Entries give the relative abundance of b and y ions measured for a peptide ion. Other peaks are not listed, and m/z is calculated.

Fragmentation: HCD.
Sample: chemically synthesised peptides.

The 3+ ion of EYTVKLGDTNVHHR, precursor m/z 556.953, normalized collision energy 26
175.119[330](y1) 225.122[116](y3^2) 293.113[224](b2)
312.178[310](y2) 331.678[78](y5^2) 382.202[793](y6^2)
394.161[83](b3) 439.715[53](y7^2) 449.237[501](y3)
468.226[349](y8^2) 493.229[78](b4) 524.768[505](y9^2)
588.815[684](y10^2) 638.349[420](y11^2) 662.348[294](y5)
679.341[92](b12^2) 688.873[999](y12^2) 770.405[152](y13^2)
906.457[165](b8)

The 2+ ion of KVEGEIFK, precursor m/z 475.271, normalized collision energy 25
147.113[227](y1) 228.171[102](b2) 294.181[201](y2)
357.213[44](b3) 407.265[83](y3) 411.224[16](y7^2)
543.277[67](b5) 593.329[173](y5) 656.361[195](b6)
722.372[999](y6) 803.430[252](b7) 821.440[949](y7)

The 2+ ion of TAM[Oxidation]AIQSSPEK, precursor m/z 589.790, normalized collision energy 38
147.113[339](y1) 173.092[552](b2) 276.155[116](y2)
320.127[238](b3) 373.208[999](y3) 391.165[306](b4)
460.240[342](y4) 547.272[605](y5) 675.331[539](y6)
788.415[509](y7) 859.452[846](y8) 1006.487[280](y9)

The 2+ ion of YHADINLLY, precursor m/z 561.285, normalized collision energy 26
182.081[290](y1) 295.165[177](y2) 301.130[15](b2)
357.664[57](b6^2) 372.167[8](b3) 414.206[155](b7^2)
470.748[26](b8^2) 487.194[13](b4) 600.278[37](b5)
714.321[385](b6) 827.405[999](b7) 940.489[270](b8)

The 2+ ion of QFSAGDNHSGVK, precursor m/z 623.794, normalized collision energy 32
147.113[242](y1) 246.181[38](y2) 276.134[207](b2)
303.203[149](y3) 321.172[32](y6^2) 363.166[94](b3)
378.685[28](y7^2) 390.235[265](y4) 407.196[195](y8^2)
434.203[45](b4) 442.715[176](y9^2) 486.231[248](y10^2)
491.225[13](b5) 527.294[137](y5) 550.741[33](b11^2)
559.765[68](y11^2) 641.337[267](y6) 756.363[157](y7)
813.385[726](y8) 857.354[10](b8) 884.422[340](y9)
971.454[999](y10) 1100.476[22](b11) 1118.522[88](y11)

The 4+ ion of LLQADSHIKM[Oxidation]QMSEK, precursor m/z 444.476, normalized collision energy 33
147.113[621](y1) 227.175[399](b2) 276.155[122](y2)
355.234[40](b3) 363.187[288](y3) 412.202[255](y10^3)
449.212[276](y7^2) 450.544[115](y11^3) 474.223[173](y12^3)
505.754[303](y8^2) 516.910[33](y13^3) 543.597[31](b14^3)
554.604[36](y14^3) 574.284[349](y9^2) 617.800[500](y10^2)
622.286[108](y5) 675.313[393](y11^2) 710.832[999](y12^2)
765.389[20](b7) 769.322[356](y6) 774.861[162](y13^2)
897.417[337](y7) 1010.501[126](y8) 1147.560[12](y9)

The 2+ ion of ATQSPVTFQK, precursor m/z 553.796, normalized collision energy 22
147.113[107](y1) 173.092[243](b2) 275.171[59](y2)
301.151[124](b3) 360.208[68](y6^2) 388.183[326](b4)
403.724[4](y7^2) 422.240[107](y3) 467.753[669](y8^2)
485.235[13](b5) 518.277[193](y9^2) 523.287[228](y4)
584.304[59](b6) 622.356[27](y5) 685.352[25](b7)
719.409[925](y6) 806.441[999](y7) 832.420[28](b8)
934.499[423](y8) 960.479[68](b9) 1035.547[5](y9)

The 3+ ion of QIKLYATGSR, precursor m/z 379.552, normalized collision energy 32
160.090[8](y3^2) 175.119[275](y1) 210.614[62](y4^2)
242.150[28](b2) 246.132[6](y5^2) 262.151[131](y2)
319.172[851](y3) 370.245[17](b3) 384.206[11](y7^2)
420.220[999](y4) 483.329[35](b4) 491.257[527](y5)
646.392[12](b5) 654.321[196](y6) 717.429[9](b6)
767.405[129](y7) 895.500[10](y8)

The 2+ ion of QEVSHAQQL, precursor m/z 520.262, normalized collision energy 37
132.102[565](y1) 258.108[315](b2) 260.160[245](y2)
291.138[28](b5^2) 357.177[69](b3) 388.219[46](y3)
390.685[145](b7^2) 444.209[21](b4) 459.256[22](y4)
581.268[103](b5) 596.315[85](y5) 652.305[999](b6)
683.347[100](y6) 780.363[315](b7) 782.416[120](y7)
908.422[23](b8) 911.458[32](y8)

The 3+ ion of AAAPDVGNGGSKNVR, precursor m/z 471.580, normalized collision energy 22
143.081[219](b2) 175.119[3](y1) 214.119[132](b3)
274.187[1](y2) 311.171[2](b4) 359.204[2](y7^2)
388.230[3](y3) 416.225[3](y8^2) 444.736[53](y9^2)
494.270[83](y10^2) 516.325[2](y4) 525.267[3](b6)
551.784[113](y11^2) 582.288[1](b7) 600.310[999](y12^2)
635.829[288](y13^2) 660.379[2](y6) 671.347[39](y14^2)
717.400[5](y7) 831.443[3](y8) 888.465[7](y9)
987.533[1](y10) 1025.501[1](b12)

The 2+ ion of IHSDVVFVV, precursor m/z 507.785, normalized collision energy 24
118.086[131](y1) 217.155[205](y2) 251.150[12](b2)
326.177[28](b6^2) 364.223[21](y3) 399.711[157](b7^2)
449.245[78](b8^2) 552.278[63](b5) 651.346[404](b6)
798.414[999](b7) 897.483[248](b8)